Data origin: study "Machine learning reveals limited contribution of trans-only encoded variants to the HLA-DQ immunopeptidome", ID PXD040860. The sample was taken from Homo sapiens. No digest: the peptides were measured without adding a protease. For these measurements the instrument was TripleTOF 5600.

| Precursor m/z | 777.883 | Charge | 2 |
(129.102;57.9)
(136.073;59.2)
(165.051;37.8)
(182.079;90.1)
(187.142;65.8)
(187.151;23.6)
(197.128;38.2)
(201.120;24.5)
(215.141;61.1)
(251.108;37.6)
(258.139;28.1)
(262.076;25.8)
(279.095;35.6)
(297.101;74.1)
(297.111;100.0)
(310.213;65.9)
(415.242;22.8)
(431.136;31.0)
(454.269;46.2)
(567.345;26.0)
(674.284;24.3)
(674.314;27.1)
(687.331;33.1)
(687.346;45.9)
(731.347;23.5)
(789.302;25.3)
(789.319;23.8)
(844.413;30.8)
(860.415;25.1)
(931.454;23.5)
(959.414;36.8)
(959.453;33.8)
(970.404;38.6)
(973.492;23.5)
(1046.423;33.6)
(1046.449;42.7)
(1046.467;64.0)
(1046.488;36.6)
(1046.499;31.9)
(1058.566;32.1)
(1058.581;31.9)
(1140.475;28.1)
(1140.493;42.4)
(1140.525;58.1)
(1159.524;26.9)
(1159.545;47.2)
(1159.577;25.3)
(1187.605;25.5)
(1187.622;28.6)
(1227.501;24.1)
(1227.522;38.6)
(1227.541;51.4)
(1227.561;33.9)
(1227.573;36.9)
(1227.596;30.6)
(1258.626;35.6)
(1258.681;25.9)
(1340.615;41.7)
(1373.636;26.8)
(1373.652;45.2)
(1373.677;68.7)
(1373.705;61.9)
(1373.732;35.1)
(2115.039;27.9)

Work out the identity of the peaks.
136.07 is immonium Y, 182.08 is y1, 187.14 is a2, 197.13 is b2-H2O, 215.14 is b2, 279.10 is y2-H2O, 297.11 is y2, 310.21 is b3-H2O, 415.24 is b4, 431.14 is internal DEAD, 454.27 is b5-H2O, 567.35 is b6-H2O, 687.35 is b13 2+, 970.40 is y8, 1058.57 is b10, 1140.49 is y10, 1187.62 is b11, 1227.54 is y11, 1258.63 is b12, 1340.62 is y12, 1373.68 is b13

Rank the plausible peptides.
#1 LTISGLKTEDEADY (confidence 99%)

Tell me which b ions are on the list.
b2, b4, b10, b11, b12 and b13.